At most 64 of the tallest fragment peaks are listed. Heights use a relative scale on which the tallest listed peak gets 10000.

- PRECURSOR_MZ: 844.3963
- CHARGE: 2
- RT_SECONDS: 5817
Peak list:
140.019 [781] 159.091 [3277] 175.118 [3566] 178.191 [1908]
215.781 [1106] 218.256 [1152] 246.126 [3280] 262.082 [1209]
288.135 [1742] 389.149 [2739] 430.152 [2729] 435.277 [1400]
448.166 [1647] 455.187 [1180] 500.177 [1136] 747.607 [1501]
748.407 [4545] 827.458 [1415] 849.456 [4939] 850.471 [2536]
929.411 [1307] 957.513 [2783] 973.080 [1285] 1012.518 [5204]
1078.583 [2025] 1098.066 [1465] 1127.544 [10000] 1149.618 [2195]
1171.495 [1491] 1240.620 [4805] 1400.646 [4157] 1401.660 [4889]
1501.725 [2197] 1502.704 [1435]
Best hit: WTC[Carbamidomethyl]IDYTGQQLFR - confident, 99%
Modified residues: carbamidomethylation on C3; Chemical formula: C76H110N20O22S; Theoretical neutral mass: 1686.7824 Da; Share of listed intensity explained: 65%; Cleavages seen: 9 of 12; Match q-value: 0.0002; From protein: NADH dehydrogenase [ubiquinone] 1 alpha subcomplex subunit 8 (NDUFA8, P51970); Position in protein: 86-98; Observed mass: 1686.778 Da; Specificity: one end was not made by the enzyme; Stretches of unproven order: G8-Q10, L11-F12
Identified fragments: immonium W (159.091) | y1 (175.118) | b2 (288.135) | internal C[Carbamidomethyl]ID (389.149) | b3-H2O (430.152) | y3 (435.277) | b3 (448.166) | y6 (748.407) | y7 (849.456) | y8 (1012.518) | y9 (1127.544) | y10 (1240.620) | y11 (1400.646) | y11 iso1 (1401.660) | y12 (1501.725)

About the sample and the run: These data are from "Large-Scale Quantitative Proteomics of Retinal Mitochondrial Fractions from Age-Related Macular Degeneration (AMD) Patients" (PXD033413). The biological material was derived from Homo sapiens. Sample conditions: material: retinal pigment epithelium, organelle-enriched fraction; clinical group: early AMD (Minnesota Grading System stage 2). The digesting enzyme was trypsin. The instrument was Orbitrap Fusion Lumos.